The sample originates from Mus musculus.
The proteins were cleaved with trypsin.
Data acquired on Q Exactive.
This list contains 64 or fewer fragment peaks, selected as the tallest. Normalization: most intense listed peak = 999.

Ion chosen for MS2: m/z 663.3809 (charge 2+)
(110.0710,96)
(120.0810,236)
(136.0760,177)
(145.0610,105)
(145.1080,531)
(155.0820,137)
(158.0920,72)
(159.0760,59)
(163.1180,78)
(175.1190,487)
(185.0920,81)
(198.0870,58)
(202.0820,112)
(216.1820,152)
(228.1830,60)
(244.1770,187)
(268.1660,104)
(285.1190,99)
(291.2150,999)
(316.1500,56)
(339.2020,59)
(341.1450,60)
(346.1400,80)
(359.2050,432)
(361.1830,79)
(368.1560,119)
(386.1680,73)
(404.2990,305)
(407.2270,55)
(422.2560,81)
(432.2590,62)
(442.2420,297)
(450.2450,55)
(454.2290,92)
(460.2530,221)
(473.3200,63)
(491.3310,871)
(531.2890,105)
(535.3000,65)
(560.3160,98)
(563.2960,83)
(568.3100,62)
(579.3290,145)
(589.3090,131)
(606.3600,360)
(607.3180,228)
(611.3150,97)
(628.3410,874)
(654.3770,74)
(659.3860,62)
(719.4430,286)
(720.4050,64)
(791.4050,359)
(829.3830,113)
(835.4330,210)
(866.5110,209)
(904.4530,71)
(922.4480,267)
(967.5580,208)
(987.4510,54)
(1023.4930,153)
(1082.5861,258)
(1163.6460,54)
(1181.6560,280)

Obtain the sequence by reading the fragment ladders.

Precursor m/z 663.3809, charge 2+, neutral mass 1324.747 Da.

y series read C-terminus first; origin at water plus a proton (19.018):
y1 291.2150: +272.1972 = K(+144.10)
y2 404.2990: +113.0840 = L/I
y3 491.3310: +87.0320 = S
y4 606.3600: +115.0290 = D
y5 719.4430: +113.0830 = L/I
y6 866.5110: +147.0680 = F
y7 967.5580: +101.0470 = T
y8 1082.5861: +115.0281 = D
From the last y ion to the whole peptide (MH+): 243.17 = V with the terminal +144.10

In the b series, reading runs from the N-terminus and begins at a proton (1.007):
b1 244.1770: +243.1697 = V with the terminal +144.10
b2 359.2050: +115.0280 = D
b3 460.2530: +101.0480 = T
b4 607.3180: +147.0650 = F
b5 720.4050: +113.0870 = L/I
b6 835.4330: +115.0280 = D
From the end of the b ladder to the whole peptide (MH+, less water): 472.31 = a gap (residues unknown)

The peptide (+144.10)-VDTFLDSLK(+144.10) is the match, with a theoretical mass of 1324.748 Da. The mass differences alone cannot distinguish L from I.

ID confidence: 0.99
Ions assigned:
  120.0810 Imm-F
  145.1080 cleaved tag
  216.1820 a1+
  244.1770 b1+
  291.2150 y1+
  316.1500 LDS internal
  359.2050 b2+
  404.2990 y2+
  432.2590 a3+
  442.2420 b3-H2O+
  460.2530 b3+
  473.3200 y3-H2O+
  491.3310 y3+
  579.3290 a4+
  589.3090 b4-H2O+
  606.3600 y4+
  607.3180 b4+
  654.3770 prec-H2O++
  719.4430 y5+
  720.4050 b5+
  835.4330 b6+
  866.5110 y6+
  904.4530 b7-H2O+
  967.5580 y7+
  1082.5861 y8+